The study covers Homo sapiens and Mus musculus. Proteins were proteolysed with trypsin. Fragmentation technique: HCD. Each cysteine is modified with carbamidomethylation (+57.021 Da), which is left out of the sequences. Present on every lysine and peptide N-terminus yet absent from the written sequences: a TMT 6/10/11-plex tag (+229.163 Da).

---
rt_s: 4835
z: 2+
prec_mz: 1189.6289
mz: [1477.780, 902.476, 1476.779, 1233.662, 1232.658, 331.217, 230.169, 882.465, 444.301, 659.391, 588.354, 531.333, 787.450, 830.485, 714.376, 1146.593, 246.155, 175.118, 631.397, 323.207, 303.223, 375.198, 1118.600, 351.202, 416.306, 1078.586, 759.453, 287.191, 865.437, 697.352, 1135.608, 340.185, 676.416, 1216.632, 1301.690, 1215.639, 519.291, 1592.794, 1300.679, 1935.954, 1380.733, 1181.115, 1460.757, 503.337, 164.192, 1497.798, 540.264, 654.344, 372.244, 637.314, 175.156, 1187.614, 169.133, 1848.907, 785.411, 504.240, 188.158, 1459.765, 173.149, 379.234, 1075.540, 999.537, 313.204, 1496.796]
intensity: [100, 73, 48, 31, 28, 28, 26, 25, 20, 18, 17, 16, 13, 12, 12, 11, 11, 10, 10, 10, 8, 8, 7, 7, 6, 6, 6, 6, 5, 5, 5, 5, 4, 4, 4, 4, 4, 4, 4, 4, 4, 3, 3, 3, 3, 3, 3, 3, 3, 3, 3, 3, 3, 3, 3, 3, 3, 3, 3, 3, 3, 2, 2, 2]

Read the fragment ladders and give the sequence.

Precursor record: m/z 1189.6289 | charge 2+ | neutral mass 2377.243 Da.

y ions in order from the C-terminus, measured from water plus a proton (19.018):
y1 175.118: +156.100 = R
y2 246.155: +71.037 = A
y3 375.198: +129.043 = E
y4 504.240: +129.042 = E
y6 714.376: +210.136 = a mass that would fit L/I + P
y7 785.411: +71.035 = A
y8 882.465: +97.054 = P
y10 1078.586: +196.121 = a mass that would fit P + V
y11 1135.608: +57.022 = G
y12 1232.658: +97.050 = P
y14 1476.779: +244.121 = a mass that would fit F + P, or L/I + M
Whole peptide (MH+) minus the last y ion: 901.47 = residues not identified by this step

Take a proton (1.007) as the start and read the b series from the N-terminus:
b1 331.217: +330.210 = T with the terminal +229.16
b2 444.301: +113.084 = L/I
b3 531.333: +87.032 = S
b4 588.354: +57.021 = G
b5 659.391: +71.037 = A
b6 787.450: +128.059 = Q
b7 902.476: +115.026 = D
b8 999.537: +97.061 = P
b9 1146.593: +147.056 = F
b11 1300.679: +154.086 = a mass that would fit G + P
b13 1496.796: +196.117 = a mass that would fit P + V

These steps get as far as TLSGAQDPFPG[196.117 Da]PA[210.136 Da]EEAR, leaving the gaps open. Any L could be I.

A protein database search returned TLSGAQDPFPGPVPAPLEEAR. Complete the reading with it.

196.117 = PV (calculated 196.121)
210.136 = PL (calculated 210.137)
Whole peptide: calculated 2377.248 Da, measured 2377.243.

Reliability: 0.99
Assigned peaks:
mz,ion
175.118,y1
230.169,whole tag
246.155,y2
303.223,a1
331.217,b1
340.185,int(PLE)
351.202,int(PGPV)
375.198,y3
379.234,int(PAPL)
416.306,a2
444.301,b2
503.337,a3
504.240,y4
519.291,int(PGPVPA)
531.333,b3
540.264,int(PLEEA)
588.354,b4
631.397,a5
637.314,int(PAPLEE)
659.391,b5
697.352,y6-NH3
714.376,y6
759.453,a6
785.411,y7
787.450,b6
865.437,y8-NH3
882.465,y8
902.476,b7
999.537,b8
1078.586,y10
1118.600,a9
1135.608,y11
1146.593,b9
1181.115,p-NH3++
1215.639,y12-NH3
1216.632,y12-NH3 iso1
1232.658,y12
1233.662,y12 iso1
1300.679,b11
1301.690,b11 iso1
1459.765,y14-NH3
1460.757,y14-NH3 iso1
1476.779,y14
1496.796,b13
1497.798,b13 iso1